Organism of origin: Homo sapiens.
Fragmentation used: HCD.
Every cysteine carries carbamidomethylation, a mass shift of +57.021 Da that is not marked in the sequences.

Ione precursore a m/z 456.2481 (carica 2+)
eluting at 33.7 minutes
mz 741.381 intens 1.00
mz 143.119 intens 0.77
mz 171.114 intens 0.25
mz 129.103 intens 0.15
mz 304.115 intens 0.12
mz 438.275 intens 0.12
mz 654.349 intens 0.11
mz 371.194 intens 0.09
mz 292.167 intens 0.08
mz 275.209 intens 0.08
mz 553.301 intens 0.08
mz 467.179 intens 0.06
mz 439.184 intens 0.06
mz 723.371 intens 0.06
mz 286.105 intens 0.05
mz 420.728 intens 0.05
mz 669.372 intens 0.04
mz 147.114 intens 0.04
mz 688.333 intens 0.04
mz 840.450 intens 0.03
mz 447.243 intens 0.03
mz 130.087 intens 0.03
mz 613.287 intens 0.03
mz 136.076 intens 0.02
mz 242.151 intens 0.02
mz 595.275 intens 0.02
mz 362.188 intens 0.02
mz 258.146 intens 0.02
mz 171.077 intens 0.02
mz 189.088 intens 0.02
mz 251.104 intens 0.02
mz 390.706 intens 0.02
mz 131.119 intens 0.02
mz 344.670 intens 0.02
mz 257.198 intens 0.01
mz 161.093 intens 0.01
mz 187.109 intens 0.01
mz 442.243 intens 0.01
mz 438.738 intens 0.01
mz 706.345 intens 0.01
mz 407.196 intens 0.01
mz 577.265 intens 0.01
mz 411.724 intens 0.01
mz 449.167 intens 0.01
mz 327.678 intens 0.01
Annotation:
147.11 → y1 +K
275.21 → y2 +K
438.28 → y3 +Y
553.30 → y4 +D
654.35 → y5 +T
327.68 → y5^2+
741.38 → y6 +S
371.19 → y6^2+
840.45 → y7 +V
420.73 → y7^2+
171.11 → b2 +AV
258.15 → b3 +S
129.10 → y1-18
130.09 → y1-17
257.20 → y2-18
723.37 → y6-18
362.19 → y6-18^2+
411.72 → y7-18^2+
143.12 → a2
447.24 → precursor-18^2+
161.09 → internal ST-28
171.08 → internal ST-18
187.11 → internal VS
189.09 → internal ST
286.11 → internal STD-18
292.17 → internal YK
304.12 → internal STD
407.20 → internal DYK
467.18 → internal STDY
136.08 → Imm-Y
Hits:
- AVSTDYKK	99%
Calculated mass: 910.4760 Da; Share of listed intensity explained: 91%; Bond coverage: 7 of 7; Protein match: NADH dehydrogenase [ubiquinone] 1 alpha subcomplex subunit 4-like 2 (NDUFA4L2, Q9NRX3); Position in protein: 72-79; Species: Homo sapiens